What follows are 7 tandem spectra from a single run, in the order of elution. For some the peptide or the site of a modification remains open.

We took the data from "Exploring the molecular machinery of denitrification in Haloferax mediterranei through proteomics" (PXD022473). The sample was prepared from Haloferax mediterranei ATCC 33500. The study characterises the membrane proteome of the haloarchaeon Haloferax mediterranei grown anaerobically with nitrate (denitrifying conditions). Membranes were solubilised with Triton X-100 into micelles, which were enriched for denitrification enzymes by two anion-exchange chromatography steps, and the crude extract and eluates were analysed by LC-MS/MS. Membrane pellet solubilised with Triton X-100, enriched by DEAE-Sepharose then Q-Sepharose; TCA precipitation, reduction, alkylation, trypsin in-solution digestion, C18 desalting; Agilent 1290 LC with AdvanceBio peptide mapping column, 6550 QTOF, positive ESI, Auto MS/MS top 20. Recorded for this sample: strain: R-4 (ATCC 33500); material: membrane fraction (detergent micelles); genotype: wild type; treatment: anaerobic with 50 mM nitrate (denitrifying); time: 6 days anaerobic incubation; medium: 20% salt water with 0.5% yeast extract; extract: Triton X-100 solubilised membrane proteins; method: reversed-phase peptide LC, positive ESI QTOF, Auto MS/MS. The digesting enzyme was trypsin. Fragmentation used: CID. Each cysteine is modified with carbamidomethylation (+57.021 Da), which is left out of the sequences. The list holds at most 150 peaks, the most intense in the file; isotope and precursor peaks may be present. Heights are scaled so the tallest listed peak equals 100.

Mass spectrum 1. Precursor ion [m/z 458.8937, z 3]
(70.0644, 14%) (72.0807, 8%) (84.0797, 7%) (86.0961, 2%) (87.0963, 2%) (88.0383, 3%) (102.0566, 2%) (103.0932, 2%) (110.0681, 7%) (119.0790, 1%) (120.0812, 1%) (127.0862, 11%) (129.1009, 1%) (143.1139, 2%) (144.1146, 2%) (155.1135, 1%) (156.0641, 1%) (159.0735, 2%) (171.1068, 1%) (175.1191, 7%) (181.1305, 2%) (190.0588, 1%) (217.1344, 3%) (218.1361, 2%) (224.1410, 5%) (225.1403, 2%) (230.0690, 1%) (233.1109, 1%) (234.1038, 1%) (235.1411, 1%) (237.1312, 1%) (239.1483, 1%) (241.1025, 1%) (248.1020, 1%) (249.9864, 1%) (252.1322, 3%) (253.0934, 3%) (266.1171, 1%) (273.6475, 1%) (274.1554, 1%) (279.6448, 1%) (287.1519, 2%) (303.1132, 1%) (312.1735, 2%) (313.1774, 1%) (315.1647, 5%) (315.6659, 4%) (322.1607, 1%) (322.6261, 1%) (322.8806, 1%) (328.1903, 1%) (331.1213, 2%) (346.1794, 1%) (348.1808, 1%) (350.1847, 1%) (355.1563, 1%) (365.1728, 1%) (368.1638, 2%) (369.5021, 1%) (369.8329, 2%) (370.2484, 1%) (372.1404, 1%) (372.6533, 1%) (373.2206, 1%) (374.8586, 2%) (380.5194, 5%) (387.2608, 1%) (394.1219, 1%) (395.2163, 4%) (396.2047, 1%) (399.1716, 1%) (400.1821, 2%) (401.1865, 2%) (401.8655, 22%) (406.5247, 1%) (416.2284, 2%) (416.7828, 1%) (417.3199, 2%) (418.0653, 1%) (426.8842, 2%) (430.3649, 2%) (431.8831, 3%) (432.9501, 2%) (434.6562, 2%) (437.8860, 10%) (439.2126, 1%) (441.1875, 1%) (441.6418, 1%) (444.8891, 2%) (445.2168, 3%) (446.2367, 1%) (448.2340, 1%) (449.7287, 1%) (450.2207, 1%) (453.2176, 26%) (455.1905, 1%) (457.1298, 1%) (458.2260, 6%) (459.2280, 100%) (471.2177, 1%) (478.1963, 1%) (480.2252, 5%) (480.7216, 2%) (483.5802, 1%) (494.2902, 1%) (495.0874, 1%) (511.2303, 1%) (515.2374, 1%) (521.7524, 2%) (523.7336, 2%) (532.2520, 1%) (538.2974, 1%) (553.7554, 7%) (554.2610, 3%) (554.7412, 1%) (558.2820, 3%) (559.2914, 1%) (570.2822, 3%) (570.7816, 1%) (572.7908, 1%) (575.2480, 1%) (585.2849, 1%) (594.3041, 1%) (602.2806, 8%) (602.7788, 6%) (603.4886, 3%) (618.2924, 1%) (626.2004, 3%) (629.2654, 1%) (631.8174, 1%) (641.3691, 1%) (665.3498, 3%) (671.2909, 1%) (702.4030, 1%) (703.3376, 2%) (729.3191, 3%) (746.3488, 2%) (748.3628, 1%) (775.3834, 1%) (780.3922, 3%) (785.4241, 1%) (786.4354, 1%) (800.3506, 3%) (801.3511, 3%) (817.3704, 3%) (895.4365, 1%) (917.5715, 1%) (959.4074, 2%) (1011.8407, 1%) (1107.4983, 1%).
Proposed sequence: K[Carbamyl]PFTGGDAVM[Oxidation]HR [likely, 80%] / [Carbamyl]-KPFTGGDAVM[Oxidation]HR [unlikely, 10%]
Species: Haloferax mediterranei
Peak identities (best match):
  70.0644 imm P
  72.0807 imm V
  88.0383 imm D
  144.1146 a1
  175.1191 y1
  252.1322 b2-NH3
  279.6448 y4++
  312.1735 y2
  315.1647 y5++
  315.6659 y5++ isotope
  395.2163 y3-CH4SO
  401.1865 y7++
  416.2284 b3
  449.7287 b9-H2O++
  450.2207 b9-NH3++
  453.2176 parent-NH3+++
  471.2177 y9-H2O++
  480.2252 y9++
  523.7336 b10-NH3++
  532.2520 b10++
  553.7554 y10++
  554.2610 y10++ isotope
  558.2820 y4
  570.2822 y11-CH4SO++
  570.7816 y11-CH4SO++ isotope
  575.2480 internal PFTGGD
  602.2806 y11++
  602.7788 y11++ isotope
  729.3191 b7-NH3
  746.3488 b7
  800.3506 b8-NH3
  817.3704 b8
  895.4365 y9-CH4SO

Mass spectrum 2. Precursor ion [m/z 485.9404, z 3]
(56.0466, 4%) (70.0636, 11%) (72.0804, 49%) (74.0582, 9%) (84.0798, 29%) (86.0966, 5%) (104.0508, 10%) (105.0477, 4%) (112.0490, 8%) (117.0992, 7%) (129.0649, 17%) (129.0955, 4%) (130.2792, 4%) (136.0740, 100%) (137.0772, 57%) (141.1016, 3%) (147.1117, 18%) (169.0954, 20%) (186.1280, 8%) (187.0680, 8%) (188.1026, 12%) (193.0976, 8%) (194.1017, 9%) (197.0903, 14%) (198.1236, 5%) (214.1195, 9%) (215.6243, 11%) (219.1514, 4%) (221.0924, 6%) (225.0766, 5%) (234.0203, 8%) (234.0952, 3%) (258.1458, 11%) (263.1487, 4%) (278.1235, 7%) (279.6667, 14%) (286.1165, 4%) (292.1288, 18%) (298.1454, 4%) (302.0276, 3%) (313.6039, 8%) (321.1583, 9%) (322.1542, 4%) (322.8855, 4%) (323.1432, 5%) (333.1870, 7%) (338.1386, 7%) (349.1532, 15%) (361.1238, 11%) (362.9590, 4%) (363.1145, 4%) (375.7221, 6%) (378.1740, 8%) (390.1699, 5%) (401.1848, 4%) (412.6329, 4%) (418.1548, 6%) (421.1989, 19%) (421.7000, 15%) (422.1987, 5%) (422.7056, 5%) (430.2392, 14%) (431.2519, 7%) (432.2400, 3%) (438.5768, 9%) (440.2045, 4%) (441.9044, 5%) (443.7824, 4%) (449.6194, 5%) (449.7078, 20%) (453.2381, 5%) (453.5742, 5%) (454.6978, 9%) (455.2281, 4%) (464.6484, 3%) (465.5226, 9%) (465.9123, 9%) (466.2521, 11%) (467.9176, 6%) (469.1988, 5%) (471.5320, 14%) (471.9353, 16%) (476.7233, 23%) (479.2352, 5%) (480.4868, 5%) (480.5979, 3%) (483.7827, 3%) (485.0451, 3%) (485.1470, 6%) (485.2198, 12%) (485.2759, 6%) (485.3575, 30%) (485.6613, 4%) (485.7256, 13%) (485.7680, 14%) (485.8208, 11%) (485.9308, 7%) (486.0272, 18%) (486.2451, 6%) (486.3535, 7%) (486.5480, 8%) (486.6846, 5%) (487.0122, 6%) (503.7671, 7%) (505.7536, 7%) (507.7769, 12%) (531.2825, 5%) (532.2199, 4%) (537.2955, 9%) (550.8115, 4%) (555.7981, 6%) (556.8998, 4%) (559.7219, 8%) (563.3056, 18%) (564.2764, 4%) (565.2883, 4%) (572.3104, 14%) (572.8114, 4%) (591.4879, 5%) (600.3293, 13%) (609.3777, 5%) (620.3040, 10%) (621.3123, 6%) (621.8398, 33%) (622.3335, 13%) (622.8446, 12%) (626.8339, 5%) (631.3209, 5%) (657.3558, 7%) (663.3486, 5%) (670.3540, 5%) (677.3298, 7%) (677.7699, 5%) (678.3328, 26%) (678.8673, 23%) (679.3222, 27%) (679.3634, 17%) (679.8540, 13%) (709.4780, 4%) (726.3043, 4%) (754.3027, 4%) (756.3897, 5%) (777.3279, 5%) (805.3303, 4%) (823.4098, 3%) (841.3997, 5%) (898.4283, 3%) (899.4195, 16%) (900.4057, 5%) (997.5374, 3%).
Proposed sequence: VNVEKADVK[Carbamyl]PASR [likely, 80%] / VNVEK[Carbamyl]ADVKPASR [unlikely, 10%]
Species: Haloferax mediterranei
Peak identities (best match):
  70.0636 imm P
  72.0804 imm V
  84.0798 imm K-NH3
  197.0903 b2-NH3
  214.1195 b2
  215.6243 y4++
  333.1870 y3
  430.2392 y4
  563.3056 y10-H2O++
  572.3104 y10++
  572.8114 y10++ isotope
  621.8398 y11++
  670.3540 y12-NH3++
  678.8673 y12++
  679.3634 y12++ isotope
  756.3897 b7
  997.5374 y9-NH3

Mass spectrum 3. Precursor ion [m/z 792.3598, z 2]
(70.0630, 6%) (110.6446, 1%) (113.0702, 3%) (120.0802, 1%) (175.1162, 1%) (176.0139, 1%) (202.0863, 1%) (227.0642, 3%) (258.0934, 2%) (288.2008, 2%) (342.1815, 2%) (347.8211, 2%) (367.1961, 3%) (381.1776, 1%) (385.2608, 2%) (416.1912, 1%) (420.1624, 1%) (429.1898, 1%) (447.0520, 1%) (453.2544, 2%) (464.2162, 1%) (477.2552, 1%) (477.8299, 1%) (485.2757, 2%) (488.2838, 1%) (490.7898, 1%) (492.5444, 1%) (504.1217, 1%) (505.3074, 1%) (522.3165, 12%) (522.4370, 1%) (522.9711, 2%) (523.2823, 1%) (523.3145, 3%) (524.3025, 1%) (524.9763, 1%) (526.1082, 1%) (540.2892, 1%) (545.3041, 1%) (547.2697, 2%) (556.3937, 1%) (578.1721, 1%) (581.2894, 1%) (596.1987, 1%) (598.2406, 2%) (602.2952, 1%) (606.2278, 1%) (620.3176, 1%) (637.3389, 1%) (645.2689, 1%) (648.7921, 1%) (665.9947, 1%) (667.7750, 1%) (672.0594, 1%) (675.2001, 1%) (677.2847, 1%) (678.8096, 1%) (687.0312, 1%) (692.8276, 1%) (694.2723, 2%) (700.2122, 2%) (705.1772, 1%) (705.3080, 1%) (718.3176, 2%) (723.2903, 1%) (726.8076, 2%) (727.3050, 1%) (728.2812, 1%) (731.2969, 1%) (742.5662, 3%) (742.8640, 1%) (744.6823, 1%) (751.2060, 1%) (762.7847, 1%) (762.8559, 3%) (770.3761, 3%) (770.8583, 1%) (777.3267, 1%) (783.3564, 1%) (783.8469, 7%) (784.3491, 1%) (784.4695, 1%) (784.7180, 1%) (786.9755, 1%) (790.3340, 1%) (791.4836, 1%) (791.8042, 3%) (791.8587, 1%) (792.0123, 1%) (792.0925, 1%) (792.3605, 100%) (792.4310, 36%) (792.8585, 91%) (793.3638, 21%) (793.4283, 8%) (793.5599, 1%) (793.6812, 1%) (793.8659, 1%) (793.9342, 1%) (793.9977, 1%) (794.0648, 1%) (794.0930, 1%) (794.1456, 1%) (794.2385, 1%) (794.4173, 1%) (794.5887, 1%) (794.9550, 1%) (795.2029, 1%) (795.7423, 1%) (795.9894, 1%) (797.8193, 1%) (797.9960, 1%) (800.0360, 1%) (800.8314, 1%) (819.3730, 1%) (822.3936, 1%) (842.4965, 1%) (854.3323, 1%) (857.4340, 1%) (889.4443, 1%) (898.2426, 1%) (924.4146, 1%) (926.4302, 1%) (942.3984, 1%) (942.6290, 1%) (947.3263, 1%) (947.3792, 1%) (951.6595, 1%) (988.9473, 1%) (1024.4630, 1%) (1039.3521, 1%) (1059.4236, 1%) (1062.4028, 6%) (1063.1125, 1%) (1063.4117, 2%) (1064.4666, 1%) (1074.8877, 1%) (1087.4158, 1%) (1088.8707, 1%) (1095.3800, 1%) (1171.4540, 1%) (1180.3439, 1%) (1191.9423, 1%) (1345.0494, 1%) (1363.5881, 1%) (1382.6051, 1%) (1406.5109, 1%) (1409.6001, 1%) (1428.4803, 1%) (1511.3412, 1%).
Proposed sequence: AEFVEEYGDHPIR with a sodium ion in place of a proton (+21.982 Da); the site is not settled [probable, 90%]
Species: Haloferax mediterranei
Peak identities:
  70.0630 imm P
  120.0802 imm F
  175.1162 y1
  288.2008 y2
  385.2608 y3
  522.3165 y4
  598.2406 b5
  620.3176 y5-NH3
  637.3389 y5
  705.3080 b12++
  783.3564 parent-H2O++
  783.8469 parent-NH3++
  784.3491 parent-NH3++ isotope
  792.3605 parent++
  792.8585 parent++ isotope
  793.3638 parent++ 2nd isotope
  857.4340 y7
  947.3792 b8
  1062.4028 b9
  1063.4117 b9 isotope
  1409.6001 b12

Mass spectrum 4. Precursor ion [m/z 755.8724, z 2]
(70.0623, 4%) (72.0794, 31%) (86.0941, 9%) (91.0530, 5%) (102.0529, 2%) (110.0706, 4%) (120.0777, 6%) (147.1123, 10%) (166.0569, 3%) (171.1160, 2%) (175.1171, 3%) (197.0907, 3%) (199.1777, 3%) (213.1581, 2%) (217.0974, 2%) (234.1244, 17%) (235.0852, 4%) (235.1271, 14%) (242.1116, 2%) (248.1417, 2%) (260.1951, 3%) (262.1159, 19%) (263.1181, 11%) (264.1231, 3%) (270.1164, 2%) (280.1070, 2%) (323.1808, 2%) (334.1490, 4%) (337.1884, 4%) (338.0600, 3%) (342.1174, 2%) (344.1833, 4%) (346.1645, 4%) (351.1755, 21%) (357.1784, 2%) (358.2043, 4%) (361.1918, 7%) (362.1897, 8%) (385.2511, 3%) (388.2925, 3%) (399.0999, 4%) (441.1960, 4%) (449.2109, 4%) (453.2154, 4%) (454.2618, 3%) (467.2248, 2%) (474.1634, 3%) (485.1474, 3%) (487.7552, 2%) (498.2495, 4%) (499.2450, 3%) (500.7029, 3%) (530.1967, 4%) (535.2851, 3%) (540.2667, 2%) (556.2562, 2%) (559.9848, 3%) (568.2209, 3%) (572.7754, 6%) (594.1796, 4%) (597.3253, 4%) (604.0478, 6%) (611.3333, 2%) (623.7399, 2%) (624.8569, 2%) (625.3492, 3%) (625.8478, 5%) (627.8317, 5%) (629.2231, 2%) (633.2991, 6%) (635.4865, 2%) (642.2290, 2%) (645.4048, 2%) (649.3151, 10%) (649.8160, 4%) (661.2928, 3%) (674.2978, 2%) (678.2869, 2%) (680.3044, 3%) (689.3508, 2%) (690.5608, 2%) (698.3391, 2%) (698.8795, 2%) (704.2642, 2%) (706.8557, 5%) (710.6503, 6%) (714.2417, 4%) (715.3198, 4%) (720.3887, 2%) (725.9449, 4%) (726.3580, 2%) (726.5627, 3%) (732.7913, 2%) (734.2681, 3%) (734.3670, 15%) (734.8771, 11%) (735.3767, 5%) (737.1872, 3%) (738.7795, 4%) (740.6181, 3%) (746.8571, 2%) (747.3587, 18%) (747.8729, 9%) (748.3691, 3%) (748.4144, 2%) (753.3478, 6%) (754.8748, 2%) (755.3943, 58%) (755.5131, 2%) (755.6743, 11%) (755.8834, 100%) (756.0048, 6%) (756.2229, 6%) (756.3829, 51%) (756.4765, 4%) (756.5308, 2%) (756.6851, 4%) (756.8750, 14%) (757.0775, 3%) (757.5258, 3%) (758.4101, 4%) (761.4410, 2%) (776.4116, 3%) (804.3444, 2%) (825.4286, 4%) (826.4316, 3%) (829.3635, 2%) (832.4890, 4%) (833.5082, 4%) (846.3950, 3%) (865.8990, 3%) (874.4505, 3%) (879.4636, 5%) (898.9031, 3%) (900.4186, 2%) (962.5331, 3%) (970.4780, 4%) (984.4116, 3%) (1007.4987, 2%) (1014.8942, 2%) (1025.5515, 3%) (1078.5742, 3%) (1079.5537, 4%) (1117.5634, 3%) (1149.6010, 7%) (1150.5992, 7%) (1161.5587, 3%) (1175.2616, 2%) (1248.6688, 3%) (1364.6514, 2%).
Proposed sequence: VNHFLFK[Carbamyl]DYER [possible, 60%] / something else [possible, 40%]
Peak identities:
  72.0794 imm V
  86.0941 imm L/I
  102.0529 imm E
  110.0706 imm H
  120.0777 imm F
  175.1171 y1
  197.0907 b2-NH3
  323.1808 a3
  334.1490 b3-NH3
  351.1755 b3
  449.2109 y3-H2O
  467.2248 y3
  498.2495 b4
  611.3333 b5
  649.3151 y9++
  649.8160 y9++ isotope
  746.8571 parent-H2O++
  747.3587 parent-NH3++
  753.3478 y5
  900.4186 y6

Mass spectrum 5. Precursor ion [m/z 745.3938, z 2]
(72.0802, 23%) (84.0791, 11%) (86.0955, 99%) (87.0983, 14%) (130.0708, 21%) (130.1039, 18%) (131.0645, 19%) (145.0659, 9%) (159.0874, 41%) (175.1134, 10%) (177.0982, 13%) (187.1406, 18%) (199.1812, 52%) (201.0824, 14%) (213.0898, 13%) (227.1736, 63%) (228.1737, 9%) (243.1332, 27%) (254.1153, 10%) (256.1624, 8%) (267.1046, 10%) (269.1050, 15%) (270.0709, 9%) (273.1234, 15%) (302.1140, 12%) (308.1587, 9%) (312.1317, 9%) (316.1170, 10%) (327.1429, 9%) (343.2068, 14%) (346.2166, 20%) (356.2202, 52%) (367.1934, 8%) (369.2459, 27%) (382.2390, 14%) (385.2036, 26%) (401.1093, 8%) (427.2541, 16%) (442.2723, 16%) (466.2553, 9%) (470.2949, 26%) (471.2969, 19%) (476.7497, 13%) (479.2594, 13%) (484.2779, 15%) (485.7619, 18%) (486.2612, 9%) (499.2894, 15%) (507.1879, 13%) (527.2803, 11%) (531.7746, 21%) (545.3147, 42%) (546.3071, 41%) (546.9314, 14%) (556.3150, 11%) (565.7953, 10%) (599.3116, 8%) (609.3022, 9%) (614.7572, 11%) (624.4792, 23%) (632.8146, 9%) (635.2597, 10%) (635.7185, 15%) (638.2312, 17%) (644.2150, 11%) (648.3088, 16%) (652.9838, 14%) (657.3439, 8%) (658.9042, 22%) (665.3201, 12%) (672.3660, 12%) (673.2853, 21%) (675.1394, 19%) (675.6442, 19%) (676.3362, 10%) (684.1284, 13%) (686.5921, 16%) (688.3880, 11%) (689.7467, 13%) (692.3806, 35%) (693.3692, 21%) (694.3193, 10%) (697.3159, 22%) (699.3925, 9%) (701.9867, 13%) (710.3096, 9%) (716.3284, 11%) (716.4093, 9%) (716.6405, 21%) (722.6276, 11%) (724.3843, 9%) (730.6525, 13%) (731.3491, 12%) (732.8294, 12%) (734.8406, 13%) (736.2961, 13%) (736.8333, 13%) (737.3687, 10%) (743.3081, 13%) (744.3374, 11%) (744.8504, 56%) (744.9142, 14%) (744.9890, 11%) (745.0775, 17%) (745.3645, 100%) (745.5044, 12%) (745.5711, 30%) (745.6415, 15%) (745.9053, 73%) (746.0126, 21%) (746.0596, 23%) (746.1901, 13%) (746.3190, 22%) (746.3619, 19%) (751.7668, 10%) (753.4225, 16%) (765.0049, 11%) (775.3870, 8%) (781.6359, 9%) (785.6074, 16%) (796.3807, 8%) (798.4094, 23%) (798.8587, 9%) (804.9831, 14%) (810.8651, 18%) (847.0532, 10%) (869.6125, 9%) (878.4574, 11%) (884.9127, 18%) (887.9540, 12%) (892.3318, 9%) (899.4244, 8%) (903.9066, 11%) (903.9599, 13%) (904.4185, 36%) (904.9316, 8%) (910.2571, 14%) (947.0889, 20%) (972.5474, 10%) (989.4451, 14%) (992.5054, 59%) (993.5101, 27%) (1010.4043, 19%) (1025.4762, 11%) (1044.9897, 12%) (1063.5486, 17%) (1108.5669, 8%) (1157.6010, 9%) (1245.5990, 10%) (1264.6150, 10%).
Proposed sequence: LLEAAGGWFGAAK[Carbamyl]R [probable, 90%]
Mass error: -7.2 ppm
Species: Haloferax mediterranei
Order taken from the database: G10-A12, K13-R14
Peak identities:
  86.0955 imm L/I
  87.0983 imm L/I isotope
  199.1812 a2
  227.1736 b2
  346.2166 y2
  356.2202 b3
  385.2036 internal LEAA
  427.2541 b4
  545.3147 y5
  692.3806 y6
  798.4094 b8
  878.4574 y7
  992.5054 y9
  993.5101 y9 isotope
  1063.5486 y10
  1245.5990 y12-H2O

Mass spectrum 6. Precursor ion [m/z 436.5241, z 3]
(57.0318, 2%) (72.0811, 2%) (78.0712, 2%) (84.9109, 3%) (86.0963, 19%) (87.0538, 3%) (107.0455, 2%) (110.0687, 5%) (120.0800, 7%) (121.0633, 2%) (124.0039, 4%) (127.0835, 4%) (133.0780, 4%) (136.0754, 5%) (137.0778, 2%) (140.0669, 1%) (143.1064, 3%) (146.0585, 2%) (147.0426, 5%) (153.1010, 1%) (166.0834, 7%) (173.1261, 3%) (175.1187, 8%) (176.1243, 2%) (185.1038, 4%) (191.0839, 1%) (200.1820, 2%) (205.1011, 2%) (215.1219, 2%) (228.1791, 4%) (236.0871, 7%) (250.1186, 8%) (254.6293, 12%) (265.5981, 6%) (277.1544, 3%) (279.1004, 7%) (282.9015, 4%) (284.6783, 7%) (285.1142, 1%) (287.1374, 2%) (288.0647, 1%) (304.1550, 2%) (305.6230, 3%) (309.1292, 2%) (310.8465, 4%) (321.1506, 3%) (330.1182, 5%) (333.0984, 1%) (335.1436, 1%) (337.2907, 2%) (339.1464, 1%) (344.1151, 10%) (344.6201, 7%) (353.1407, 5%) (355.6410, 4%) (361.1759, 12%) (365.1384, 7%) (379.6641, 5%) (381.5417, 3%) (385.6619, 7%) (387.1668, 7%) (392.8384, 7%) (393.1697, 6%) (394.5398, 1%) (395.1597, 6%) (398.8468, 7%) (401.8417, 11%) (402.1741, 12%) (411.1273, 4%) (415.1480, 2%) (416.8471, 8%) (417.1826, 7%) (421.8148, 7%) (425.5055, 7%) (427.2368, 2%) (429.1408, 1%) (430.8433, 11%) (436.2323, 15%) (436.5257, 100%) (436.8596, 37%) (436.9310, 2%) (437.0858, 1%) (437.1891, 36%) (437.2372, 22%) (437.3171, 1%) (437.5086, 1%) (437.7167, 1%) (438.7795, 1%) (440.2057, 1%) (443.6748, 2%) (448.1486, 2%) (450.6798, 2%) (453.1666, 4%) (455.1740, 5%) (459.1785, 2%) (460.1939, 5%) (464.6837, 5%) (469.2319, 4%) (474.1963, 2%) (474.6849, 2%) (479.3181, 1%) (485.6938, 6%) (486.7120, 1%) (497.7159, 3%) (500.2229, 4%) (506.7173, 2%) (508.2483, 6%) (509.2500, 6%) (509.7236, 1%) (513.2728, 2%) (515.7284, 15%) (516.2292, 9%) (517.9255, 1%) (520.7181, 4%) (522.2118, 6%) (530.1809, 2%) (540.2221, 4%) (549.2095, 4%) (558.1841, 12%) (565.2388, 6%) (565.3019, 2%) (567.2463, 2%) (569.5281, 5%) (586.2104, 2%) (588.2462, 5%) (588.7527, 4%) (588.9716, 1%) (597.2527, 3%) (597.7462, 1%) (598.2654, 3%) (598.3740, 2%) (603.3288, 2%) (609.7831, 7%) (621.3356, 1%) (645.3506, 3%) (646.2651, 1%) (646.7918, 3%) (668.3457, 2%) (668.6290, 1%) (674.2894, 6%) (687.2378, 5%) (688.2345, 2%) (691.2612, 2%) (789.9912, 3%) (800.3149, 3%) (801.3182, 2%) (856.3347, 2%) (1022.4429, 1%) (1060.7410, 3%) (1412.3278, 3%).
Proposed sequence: NYLEELFGER and a calcium ion in place of two protons (+37.947 Da), position not fixed by the fragments [probable, 90%]
Species: Haloferax mediterranei
Peak identities:
  86.0963 imm L/I
  87.0538 a1
  120.0800 imm F
  136.0754 imm Y
  175.1187 y1
  176.1243 y1 isotope
  250.1186 a2
  254.6293 y4++
  287.1374 y2-NH3
  304.1550 y2
  361.1759 y3
  430.8433 parent-NH3+++
  436.5257 parent+++
  436.8596 parent+++ isotope
  450.6798 y7-NH3++
  459.1785 y7++
  506.7173 y8-H2O++
  508.2483 y4
  515.7284 y8++
  516.2292 y8++ isotope
  558.1841 b4
  588.2462 y9-H2O++
  588.7527 y9-H2O++ isotope
  597.2527 y9++
  603.3288 y5-H2O
  621.3356 y5
  687.2378 b5
  800.3149 b6
  801.3182 b6 isotope

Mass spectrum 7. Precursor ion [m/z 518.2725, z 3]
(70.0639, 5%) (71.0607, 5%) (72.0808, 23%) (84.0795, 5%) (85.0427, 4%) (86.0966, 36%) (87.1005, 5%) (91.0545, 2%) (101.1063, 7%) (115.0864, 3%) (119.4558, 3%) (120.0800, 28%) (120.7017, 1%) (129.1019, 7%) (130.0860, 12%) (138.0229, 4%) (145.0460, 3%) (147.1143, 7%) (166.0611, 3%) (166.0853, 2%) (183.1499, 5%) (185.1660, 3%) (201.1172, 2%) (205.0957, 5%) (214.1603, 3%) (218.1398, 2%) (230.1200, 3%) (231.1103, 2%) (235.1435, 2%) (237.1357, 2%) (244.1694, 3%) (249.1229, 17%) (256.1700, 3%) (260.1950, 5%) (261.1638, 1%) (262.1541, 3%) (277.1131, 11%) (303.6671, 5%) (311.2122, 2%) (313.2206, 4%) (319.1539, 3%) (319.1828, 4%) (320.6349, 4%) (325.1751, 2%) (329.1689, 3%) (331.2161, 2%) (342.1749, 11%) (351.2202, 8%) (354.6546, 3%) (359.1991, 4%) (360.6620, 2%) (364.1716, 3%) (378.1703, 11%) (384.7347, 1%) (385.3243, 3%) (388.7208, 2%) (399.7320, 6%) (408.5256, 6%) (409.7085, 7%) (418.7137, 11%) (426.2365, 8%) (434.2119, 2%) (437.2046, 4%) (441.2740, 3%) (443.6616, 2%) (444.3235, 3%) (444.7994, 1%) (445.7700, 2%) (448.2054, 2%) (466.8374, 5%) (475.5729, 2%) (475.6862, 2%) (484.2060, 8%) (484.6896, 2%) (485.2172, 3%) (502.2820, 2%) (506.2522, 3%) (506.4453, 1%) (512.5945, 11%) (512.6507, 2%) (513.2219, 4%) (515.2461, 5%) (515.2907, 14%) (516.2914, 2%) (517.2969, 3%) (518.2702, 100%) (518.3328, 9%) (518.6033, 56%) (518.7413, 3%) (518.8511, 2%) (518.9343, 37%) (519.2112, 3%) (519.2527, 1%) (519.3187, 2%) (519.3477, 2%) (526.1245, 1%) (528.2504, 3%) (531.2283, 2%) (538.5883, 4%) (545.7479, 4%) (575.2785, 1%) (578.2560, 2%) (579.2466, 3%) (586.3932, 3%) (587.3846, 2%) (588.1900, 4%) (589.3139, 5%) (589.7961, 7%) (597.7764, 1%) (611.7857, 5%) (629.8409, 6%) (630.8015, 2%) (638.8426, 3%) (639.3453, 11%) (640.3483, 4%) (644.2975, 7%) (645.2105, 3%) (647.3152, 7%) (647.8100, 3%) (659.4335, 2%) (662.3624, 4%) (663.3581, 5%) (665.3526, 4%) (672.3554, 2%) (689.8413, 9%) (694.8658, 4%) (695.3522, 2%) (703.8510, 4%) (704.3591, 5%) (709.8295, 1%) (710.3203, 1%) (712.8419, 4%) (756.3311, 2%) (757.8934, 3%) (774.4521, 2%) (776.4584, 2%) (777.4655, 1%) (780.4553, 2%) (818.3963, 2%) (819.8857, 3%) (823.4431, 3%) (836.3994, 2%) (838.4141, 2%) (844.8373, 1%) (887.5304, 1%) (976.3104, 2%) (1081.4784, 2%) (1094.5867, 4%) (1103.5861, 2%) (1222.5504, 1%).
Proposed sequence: FEVLIDPDAALALK with a calcium ion in place of two protons (+37.947 Da) (unlocalised) [probable, 90%]
Species: Haloferax mediterranei
Peak identities:
  70.0639 imm P
  72.0808 imm V
  84.0795 imm K-NH3
  86.0966 imm L/I
  87.1005 imm L/I isotope
  101.1063 imm K
  120.0800 imm F
  129.1019 y1-H2O
  130.0860 y1-NH3
  147.1143 y1
  249.1229 a2
  260.1950 y2
  277.1131 b2
  351.2202 y7++
  399.7320 y8++
  426.2365 y12+++
  444.3235 y4
  512.5945 parent-NH3+++
  518.2702 parent+++
  518.6033 parent+++ isotope
  518.9343 parent+++ 2nd isotope
  586.3932 y6
  589.3139 y11++
  629.8409 y12-H2O++
  638.8426 y12++
  694.8658 y13-NH3++
  780.4553 y8-H2O
  1222.5504 b11